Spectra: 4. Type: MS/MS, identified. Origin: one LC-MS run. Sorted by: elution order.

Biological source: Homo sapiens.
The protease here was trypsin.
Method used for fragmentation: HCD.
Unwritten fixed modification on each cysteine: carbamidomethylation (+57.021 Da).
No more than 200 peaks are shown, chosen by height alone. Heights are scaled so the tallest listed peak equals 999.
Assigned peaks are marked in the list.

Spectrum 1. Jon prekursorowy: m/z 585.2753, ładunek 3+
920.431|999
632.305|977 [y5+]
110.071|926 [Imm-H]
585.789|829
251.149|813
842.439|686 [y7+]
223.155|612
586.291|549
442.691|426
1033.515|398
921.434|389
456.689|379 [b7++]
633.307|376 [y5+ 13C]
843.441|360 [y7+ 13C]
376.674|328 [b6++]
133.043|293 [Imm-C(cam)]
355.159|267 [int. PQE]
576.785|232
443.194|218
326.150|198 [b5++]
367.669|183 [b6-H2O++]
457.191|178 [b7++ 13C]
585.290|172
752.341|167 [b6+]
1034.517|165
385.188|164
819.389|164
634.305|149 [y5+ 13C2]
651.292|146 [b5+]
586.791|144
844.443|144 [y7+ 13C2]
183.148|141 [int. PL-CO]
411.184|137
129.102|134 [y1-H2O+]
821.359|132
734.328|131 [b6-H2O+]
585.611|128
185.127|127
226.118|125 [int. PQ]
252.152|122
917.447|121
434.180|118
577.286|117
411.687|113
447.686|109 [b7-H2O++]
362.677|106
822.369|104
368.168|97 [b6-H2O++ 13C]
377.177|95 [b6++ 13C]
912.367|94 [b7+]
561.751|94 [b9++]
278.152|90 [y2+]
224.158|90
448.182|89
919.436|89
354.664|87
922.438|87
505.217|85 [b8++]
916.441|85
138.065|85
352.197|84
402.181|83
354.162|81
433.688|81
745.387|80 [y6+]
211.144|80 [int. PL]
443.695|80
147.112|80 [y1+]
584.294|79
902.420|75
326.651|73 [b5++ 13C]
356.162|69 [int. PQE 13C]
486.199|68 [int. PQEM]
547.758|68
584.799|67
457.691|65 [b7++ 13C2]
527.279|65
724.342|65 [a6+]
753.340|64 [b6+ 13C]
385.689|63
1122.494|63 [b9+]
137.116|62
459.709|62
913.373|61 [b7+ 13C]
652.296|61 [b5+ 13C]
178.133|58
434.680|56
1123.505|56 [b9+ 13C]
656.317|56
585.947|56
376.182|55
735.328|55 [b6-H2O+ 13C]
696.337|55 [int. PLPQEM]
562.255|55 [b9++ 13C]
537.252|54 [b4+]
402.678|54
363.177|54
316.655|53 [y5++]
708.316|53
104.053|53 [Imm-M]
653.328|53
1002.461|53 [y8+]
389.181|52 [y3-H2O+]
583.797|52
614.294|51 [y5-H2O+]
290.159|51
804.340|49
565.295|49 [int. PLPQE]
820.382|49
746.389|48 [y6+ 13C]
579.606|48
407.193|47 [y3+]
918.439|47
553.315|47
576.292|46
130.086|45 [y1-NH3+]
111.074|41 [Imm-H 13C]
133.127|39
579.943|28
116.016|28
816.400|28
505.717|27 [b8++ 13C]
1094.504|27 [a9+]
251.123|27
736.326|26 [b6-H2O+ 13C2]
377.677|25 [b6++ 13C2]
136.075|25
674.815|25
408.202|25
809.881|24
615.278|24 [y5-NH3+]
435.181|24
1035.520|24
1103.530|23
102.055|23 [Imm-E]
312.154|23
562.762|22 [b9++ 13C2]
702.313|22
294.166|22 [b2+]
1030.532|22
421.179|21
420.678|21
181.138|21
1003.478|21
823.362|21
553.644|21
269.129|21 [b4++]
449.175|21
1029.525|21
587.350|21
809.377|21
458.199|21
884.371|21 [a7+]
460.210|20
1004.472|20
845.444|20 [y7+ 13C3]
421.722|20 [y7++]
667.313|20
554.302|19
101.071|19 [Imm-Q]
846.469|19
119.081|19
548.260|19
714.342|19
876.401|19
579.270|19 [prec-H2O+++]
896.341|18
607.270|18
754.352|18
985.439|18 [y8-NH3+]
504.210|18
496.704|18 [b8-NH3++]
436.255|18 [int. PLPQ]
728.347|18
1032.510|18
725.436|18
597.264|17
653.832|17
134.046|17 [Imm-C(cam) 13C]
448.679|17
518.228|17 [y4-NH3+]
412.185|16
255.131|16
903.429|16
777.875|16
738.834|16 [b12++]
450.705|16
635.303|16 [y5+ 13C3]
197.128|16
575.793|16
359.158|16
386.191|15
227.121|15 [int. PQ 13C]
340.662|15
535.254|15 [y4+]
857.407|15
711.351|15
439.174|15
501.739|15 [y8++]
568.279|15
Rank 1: HRNENTCPLPQEMK
ID confidence: 0.99
Molecular formula: C71H116N24O24S2; Theoretical neutral mass: 1752.8036 Da; Bond coverage: 11 of 13

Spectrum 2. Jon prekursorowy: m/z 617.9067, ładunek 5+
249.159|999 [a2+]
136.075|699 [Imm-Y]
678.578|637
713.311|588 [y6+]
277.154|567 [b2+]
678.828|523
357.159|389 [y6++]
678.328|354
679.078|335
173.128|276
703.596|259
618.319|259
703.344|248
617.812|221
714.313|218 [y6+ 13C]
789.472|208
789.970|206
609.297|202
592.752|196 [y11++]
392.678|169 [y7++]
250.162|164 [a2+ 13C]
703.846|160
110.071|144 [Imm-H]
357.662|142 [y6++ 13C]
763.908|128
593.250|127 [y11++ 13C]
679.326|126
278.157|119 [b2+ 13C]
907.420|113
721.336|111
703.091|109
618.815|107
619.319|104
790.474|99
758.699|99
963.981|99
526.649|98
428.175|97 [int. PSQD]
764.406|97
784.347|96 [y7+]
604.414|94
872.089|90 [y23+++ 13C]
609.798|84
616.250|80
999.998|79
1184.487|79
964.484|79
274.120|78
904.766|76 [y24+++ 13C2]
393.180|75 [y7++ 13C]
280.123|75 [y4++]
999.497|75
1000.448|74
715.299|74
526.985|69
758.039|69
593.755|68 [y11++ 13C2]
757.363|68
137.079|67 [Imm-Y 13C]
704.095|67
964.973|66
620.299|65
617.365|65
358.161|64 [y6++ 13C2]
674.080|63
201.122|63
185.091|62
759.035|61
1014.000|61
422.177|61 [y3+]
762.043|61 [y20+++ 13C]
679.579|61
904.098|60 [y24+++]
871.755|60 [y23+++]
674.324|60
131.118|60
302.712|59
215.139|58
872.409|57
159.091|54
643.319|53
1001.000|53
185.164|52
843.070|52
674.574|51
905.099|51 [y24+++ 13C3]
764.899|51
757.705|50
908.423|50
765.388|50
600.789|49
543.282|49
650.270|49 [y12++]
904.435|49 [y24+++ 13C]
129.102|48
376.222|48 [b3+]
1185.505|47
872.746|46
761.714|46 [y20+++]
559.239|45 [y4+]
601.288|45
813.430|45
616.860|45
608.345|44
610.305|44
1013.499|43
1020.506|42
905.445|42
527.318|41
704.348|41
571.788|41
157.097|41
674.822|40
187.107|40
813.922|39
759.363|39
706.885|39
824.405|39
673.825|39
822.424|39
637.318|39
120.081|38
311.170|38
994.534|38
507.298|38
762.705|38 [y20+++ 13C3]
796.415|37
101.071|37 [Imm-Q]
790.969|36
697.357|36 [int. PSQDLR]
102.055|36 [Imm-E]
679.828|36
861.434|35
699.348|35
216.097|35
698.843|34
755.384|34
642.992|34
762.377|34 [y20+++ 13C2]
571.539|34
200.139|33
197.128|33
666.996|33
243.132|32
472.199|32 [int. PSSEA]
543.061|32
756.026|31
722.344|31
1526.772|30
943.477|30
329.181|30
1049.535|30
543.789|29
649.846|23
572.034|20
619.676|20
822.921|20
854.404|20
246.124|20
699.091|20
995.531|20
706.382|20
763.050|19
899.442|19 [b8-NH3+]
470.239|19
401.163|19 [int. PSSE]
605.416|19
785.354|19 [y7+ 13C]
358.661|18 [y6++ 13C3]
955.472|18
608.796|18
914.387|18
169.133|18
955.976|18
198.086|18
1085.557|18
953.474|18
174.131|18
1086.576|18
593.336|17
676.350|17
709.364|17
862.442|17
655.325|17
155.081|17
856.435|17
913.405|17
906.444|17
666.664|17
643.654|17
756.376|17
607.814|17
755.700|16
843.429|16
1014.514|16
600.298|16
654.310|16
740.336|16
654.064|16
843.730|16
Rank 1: YIVPSQDLRPYKVNIDPSSEAPGHSCR
ID confidence: 0.90
Molecular formula: C134H209N39O43S; Theoretical neutral mass: 3084.5087 Da; Bond coverage: 10 of 26

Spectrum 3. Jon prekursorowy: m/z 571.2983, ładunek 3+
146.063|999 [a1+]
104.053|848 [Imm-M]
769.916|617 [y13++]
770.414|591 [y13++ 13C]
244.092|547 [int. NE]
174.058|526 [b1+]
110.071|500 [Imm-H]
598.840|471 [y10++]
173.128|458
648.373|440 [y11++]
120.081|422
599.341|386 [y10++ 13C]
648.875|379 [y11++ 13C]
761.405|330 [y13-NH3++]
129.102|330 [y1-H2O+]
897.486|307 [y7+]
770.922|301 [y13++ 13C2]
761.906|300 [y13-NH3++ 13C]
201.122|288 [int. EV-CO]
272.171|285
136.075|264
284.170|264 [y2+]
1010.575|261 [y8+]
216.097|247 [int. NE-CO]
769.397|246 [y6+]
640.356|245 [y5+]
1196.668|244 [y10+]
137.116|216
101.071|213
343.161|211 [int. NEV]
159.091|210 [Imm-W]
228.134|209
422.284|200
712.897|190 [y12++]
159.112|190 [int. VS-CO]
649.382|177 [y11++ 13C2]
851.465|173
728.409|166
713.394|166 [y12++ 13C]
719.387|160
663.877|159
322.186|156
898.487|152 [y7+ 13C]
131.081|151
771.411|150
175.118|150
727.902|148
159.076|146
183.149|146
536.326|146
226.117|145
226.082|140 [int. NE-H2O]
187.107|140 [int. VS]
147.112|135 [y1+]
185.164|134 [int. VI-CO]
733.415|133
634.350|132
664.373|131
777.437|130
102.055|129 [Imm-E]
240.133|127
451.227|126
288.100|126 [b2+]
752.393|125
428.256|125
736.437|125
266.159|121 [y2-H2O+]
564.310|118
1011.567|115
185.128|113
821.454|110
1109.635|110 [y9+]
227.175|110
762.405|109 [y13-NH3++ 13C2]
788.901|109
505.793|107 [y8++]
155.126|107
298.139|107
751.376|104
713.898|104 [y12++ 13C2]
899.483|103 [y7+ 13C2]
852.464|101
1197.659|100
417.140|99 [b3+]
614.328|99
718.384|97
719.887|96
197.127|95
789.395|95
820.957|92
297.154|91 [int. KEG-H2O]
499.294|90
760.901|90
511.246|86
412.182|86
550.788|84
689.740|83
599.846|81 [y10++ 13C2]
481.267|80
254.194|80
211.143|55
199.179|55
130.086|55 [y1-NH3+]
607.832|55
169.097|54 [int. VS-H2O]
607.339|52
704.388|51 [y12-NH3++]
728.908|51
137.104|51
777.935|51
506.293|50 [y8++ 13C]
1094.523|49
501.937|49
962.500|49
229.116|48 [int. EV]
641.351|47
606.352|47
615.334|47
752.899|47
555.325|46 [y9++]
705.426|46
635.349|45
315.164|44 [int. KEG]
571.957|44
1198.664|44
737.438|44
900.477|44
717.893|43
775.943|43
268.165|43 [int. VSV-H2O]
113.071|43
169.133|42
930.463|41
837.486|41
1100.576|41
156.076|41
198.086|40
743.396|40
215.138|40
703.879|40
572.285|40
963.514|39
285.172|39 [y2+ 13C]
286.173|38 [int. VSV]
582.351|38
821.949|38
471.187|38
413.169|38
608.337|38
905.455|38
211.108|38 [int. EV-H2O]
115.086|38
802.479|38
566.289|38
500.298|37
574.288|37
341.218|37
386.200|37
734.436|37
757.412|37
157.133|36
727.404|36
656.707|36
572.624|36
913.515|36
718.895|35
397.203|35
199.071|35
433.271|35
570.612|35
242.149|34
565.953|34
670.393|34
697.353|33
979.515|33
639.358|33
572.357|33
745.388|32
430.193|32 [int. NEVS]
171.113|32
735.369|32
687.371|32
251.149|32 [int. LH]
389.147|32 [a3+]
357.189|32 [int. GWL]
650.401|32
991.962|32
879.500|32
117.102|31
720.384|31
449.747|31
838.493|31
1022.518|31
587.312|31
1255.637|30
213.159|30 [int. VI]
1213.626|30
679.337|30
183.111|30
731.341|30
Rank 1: [Acetyl]-MNEVSVIKEGWLHK
ID confidence: 0.99
Molecular formula: C77H122N20O22S; Theoretical neutral mass: 1710.8763 Da; Bond coverage: 11 of 13

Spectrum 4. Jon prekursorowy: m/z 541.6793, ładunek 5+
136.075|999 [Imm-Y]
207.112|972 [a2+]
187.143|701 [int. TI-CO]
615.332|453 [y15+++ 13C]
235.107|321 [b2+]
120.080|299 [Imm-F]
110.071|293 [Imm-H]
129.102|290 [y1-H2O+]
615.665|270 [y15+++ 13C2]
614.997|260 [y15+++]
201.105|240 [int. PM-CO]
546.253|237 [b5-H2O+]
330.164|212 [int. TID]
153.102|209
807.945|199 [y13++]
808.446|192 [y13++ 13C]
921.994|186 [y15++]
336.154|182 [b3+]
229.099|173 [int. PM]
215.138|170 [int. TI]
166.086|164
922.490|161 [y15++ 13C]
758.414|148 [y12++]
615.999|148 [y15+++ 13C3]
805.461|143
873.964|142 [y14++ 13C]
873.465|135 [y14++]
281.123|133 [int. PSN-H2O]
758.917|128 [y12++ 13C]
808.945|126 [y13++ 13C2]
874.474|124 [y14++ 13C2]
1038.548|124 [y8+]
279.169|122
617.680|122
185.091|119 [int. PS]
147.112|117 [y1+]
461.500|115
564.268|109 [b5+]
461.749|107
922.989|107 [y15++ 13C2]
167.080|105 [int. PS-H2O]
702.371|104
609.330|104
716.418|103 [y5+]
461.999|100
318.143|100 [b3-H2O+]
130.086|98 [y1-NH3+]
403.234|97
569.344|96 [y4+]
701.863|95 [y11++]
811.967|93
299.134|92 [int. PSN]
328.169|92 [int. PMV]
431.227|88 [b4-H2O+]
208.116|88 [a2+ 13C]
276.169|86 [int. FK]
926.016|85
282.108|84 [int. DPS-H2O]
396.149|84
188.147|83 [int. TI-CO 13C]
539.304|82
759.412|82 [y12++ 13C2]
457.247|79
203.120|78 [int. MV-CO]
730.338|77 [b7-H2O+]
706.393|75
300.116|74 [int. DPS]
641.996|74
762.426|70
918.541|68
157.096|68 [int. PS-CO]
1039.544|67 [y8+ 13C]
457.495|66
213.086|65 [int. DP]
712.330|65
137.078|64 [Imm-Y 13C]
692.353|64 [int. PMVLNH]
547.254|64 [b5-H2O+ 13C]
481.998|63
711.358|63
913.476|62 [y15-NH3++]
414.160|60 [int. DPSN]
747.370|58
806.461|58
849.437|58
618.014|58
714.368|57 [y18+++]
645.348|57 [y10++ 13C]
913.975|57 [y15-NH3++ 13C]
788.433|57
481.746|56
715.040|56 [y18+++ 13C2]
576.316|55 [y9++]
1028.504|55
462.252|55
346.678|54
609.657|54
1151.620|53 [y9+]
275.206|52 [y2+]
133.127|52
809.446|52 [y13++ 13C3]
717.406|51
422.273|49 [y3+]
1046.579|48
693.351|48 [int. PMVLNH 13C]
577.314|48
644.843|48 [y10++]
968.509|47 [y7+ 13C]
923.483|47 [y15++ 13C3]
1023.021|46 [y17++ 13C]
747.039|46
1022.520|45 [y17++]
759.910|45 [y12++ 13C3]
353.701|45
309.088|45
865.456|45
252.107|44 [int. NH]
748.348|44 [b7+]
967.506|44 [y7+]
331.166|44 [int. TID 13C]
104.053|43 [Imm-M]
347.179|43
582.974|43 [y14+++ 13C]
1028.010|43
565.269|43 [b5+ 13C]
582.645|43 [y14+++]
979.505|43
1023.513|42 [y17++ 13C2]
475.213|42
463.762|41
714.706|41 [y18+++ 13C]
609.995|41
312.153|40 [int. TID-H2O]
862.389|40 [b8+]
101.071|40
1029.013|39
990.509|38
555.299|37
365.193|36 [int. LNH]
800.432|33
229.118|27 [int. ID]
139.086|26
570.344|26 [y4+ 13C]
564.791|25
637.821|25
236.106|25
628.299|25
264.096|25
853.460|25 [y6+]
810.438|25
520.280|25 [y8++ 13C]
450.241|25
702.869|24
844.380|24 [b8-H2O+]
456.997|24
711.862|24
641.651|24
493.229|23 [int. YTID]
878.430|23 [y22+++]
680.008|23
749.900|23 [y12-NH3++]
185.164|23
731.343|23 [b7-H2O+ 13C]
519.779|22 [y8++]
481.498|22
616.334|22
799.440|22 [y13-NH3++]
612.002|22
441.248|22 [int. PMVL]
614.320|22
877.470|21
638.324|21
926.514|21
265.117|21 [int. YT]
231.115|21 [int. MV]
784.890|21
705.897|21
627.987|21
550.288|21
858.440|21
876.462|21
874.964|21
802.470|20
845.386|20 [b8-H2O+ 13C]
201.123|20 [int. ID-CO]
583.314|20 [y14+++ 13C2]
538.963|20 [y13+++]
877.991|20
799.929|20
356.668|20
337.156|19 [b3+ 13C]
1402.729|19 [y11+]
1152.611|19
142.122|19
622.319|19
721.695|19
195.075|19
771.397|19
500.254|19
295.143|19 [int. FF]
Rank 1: AYTIDPSNPMVLNHLANHFFFKK
ID confidence: 0.99
Molecular formula: C127H186N32O32S; Theoretical neutral mass: 2703.3632 Da; Bond coverage: 21 of 22